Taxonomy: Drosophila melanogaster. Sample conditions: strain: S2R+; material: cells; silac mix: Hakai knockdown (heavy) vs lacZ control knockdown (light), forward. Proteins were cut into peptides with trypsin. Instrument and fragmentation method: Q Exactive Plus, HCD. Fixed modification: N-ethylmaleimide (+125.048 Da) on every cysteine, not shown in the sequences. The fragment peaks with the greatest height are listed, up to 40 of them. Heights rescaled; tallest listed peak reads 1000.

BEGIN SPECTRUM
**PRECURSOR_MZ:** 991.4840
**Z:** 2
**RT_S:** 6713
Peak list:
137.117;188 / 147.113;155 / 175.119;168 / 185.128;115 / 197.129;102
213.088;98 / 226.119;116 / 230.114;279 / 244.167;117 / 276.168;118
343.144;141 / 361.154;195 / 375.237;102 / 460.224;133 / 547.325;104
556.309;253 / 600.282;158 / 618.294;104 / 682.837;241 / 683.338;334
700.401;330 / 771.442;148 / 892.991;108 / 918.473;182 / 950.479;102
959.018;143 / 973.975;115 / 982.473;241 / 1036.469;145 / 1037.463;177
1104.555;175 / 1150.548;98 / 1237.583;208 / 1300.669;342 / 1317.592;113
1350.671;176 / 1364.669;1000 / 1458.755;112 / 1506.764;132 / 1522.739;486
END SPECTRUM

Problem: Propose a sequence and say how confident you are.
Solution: QTMVGTPYWM(ox)APEVVTR 99%

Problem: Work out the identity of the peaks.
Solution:
mz,ion
175.119,y1
213.088,b2-NH3
230.114,b2
276.168,y2
343.144,b3-H2O
361.154,b3
375.237,y3
460.224,b4
600.282,b6-H2O
618.294,b6
682.837,y11^2
683.338,y11^2 isotope
700.401,y6
771.442,y7
918.473,y8
982.473,parent-H2O^2
1104.555,y9
1300.669,y11-CH4SO
1364.669,y11
1522.739,y13

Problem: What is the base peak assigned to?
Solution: The ion observed at m/z 1364.669 is y11. It represents the last 11 residues (PYWMAPEVVTR), charge 1+.